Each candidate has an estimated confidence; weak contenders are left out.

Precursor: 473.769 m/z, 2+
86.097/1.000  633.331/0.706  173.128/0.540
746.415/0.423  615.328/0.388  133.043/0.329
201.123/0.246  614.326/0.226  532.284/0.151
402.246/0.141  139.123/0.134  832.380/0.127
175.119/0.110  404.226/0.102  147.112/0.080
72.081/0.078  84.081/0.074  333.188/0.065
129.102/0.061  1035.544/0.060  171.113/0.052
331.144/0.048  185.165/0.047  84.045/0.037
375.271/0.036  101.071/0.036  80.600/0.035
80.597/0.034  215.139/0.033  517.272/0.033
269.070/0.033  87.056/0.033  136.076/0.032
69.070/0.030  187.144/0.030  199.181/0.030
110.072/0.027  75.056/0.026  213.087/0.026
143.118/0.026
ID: SLITQAGTR
Assignment confidence: 99%
Calculated monoisotopic mass: 945.5243 Da
Explained intensity: 61%
Backbone bonds with an ion: 6 of 8
Fragment ions:
86.097/1.000(imm(L/I))  633.331/0.706(y6)  173.128/0.540(a2)
746.415/0.423(y7)  615.328/0.388(?)  133.043/0.329(?)
201.123/0.246(b2)  614.326/0.226(?)  532.284/0.151(y5)
402.246/0.141(?)  139.123/0.134(?)  832.380/0.127(?)
175.119/0.110(y1)  404.226/0.102(y4)  147.112/0.080(?)
72.081/0.078(?)  84.081/0.074(?)  333.188/0.065(y3)
129.102/0.061(?)  1035.544/0.060(?)  171.113/0.052(?)
331.144/0.048(?)  185.165/0.047(?)  84.045/0.037(imm(Q-17))
375.271/0.036(?)  101.071/0.036(imm(Q))  80.600/0.035(?)
80.597/0.034(?)  215.139/0.033(internal IT)  517.272/0.033(?)
269.070/0.033(?)  87.056/0.033(?)  136.076/0.032(?)
69.070/0.030(?)  187.144/0.030(internal IT-28)  199.181/0.030(?)
110.072/0.027(?)  75.056/0.026(?)  213.087/0.026(?)
143.118/0.026(?)
Another precursor seems to contribute: LGC(cam)PDLNR, charge 2, m/z 472.73; its peaks: b2 171.113, b3 331.144, y3 402.246, y4 517.272, y5 614.326

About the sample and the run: The sample was sourced from Schistosoma mansoni. Digestion protease: trypsin.